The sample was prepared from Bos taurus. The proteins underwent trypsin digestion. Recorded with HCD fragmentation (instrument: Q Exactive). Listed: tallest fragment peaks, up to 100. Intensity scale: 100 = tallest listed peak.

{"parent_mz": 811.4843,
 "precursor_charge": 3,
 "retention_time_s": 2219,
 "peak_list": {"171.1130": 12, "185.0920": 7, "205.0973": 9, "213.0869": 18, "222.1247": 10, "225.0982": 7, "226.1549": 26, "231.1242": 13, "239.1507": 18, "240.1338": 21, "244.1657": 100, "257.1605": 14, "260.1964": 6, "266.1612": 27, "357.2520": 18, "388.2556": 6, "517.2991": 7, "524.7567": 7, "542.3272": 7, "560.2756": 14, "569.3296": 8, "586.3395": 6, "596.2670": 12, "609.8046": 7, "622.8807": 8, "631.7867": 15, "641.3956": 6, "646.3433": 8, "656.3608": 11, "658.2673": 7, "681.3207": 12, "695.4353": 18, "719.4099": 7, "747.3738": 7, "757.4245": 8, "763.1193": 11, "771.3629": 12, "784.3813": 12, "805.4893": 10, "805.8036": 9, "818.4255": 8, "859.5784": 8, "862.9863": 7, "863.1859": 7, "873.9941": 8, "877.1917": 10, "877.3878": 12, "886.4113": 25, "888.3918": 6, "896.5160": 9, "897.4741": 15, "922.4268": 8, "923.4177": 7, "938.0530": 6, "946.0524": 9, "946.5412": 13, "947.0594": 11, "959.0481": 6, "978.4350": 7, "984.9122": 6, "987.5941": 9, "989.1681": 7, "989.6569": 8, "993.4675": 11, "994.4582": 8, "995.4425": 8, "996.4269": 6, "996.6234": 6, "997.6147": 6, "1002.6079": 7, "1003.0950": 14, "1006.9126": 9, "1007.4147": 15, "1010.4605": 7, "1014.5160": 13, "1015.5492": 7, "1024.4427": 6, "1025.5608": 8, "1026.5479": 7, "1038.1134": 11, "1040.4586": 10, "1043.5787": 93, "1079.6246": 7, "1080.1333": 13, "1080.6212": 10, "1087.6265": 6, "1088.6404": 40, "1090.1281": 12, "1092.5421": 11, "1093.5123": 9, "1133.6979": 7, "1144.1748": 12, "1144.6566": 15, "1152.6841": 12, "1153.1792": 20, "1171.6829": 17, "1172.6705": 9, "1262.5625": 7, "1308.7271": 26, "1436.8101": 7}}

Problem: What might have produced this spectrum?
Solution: KQTALVELLKHKPKATEEQLK - 0.99

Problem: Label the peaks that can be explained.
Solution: 239.1507 = b2-H2O, 240.1338 = b2-NH3, 257.1605 = b2, 260.1964 = y2, 388.2556 = y3, 517.2991 = y4, 542.3272 = b5, 586.3395 = y10²⁺, 622.8807 = b11-NH3²⁺, 641.3956 = b6, 646.3433 = y5, 695.4353 = b12²⁺, 747.3738 = y6, 805.4893 = precursor-H2O³⁺, 805.8036 = precursor-NH3³⁺, 818.4255 = y7, 896.5160 = y15²⁺, 946.0524 = y16²⁺, 996.6234 = b9, 1002.6079 = y17²⁺, 1025.5608 = y9-H2O, 1026.5479 = y9-NH3, 1038.1134 = y18²⁺, 1043.5787 = y9, 1079.6246 = y19-H2O²⁺, 1080.1333 = y19-NH3²⁺, 1088.6404 = y19²⁺, 1144.1748 = y20-NH3²⁺, 1152.6841 = y20²⁺, 1153.1792 = y20²⁺ iso1, 1171.6829 = y10, 1308.7271 = y11, 1436.8101 = y12

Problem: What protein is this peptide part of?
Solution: Albumin (ALB, P02769), residues 548 to 568.

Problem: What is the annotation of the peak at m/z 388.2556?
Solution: What appears at m/z 388.2556 is y3, namely the last 3 residues (QLK), charge 1+.